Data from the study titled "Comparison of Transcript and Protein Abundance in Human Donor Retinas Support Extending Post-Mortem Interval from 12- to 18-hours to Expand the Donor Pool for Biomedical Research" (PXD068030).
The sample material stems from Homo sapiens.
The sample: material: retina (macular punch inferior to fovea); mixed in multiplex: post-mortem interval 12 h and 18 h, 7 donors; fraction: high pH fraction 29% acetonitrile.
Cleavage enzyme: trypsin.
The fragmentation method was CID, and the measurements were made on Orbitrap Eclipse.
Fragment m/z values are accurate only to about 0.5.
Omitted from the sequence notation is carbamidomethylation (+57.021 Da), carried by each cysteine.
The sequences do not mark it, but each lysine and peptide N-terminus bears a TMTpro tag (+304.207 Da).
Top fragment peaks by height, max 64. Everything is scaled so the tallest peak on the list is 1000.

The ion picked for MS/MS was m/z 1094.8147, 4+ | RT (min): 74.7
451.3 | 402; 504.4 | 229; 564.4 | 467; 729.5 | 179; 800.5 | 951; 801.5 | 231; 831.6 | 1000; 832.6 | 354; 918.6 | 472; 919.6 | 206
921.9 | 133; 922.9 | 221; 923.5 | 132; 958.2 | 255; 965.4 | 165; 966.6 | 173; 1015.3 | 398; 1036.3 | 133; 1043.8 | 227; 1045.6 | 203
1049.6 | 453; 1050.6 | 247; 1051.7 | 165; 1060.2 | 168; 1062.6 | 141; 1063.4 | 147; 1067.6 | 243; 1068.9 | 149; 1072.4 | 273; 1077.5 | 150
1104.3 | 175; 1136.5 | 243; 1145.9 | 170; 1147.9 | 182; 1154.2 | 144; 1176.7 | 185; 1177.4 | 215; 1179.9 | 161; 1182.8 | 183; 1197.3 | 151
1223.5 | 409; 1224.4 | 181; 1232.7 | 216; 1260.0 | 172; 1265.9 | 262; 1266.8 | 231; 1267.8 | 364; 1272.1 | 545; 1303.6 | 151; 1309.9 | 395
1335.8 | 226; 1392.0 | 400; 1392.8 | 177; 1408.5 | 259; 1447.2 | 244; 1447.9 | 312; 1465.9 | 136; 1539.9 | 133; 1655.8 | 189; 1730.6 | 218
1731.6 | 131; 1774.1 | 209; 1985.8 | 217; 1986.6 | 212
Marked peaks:
y1: 451.3
b2: 504.4
y2: 564.4
b5: 729.5
b6: 800.5
b6 13C: 801.5
y5: 831.6
y5 13C: 832.6
y6: 918.6
y6 13C: 919.6
y14^2+: 921.9
b17^2+: 966.6
y17^2+: 1043.8
y7: 1049.6
b9: 1067.6
y18^2+: 1072.4
y19^2+: 1136.5
b21^2+: 1145.9
y20^2+: 1179.9
y21^2+: 1223.5
b24^2+: 1267.8
Sequence: AQPGAAPGIYQQSAEASSSQGTAANSQSYTIMSPAVLK [90%]
Modified residues: only the fixed ones
Error: +1.0 ppm
Cleavages seen: 15 of 37
From protein: RNA-binding protein 10 (RBM10, P98175)
Residues: 499-536
Taxon: Homo sapiens
Precursor neutral mass: 4375.230 Da
Order not fixed by the main ion series: A1-Q2, P3-A5, P7-I9, Y10-S17, T22-A24, N25-I31, P34-V36